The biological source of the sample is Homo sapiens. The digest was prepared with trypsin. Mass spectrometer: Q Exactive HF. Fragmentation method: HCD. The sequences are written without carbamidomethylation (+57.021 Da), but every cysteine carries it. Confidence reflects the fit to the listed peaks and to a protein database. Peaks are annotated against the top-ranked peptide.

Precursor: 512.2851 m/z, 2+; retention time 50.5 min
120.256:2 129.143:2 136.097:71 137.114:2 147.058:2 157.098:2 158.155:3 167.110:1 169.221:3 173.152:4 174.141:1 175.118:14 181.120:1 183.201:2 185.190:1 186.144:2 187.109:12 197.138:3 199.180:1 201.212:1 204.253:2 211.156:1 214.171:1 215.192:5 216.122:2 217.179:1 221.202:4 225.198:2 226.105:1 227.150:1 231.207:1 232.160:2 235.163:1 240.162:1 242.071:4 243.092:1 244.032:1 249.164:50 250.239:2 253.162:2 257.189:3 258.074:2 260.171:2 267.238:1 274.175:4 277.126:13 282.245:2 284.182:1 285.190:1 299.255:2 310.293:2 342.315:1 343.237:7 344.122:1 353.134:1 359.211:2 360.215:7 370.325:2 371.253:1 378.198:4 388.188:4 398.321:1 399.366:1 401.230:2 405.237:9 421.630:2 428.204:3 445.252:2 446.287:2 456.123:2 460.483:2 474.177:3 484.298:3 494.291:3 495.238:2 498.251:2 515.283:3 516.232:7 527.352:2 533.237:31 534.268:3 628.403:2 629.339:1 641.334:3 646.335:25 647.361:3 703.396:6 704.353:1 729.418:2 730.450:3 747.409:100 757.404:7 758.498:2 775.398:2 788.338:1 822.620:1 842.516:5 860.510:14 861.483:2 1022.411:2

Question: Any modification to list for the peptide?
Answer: No.

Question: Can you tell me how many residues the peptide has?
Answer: The peptide is 8 residues long.

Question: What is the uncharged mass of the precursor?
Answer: With 1.00728 as the proton mass, (m/z − 1.00728) × 2 = 1022.556 Da.

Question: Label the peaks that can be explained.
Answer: 175.12 [y1+ +R] | 405.24 [y3+ +MV] | 747.41 [y6+ +TIQ] | 860.51 [y7+ +L] | 378.20 [b3+ +YLT] | 388.19 [y3-NH3+] | 629.34 [y5-NH3+] | 729.42 [y6-H2O+] | 842.52 [y7-H2O+] | 249.16 [a2+]

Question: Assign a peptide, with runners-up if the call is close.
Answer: YLTIQMVR [0.98]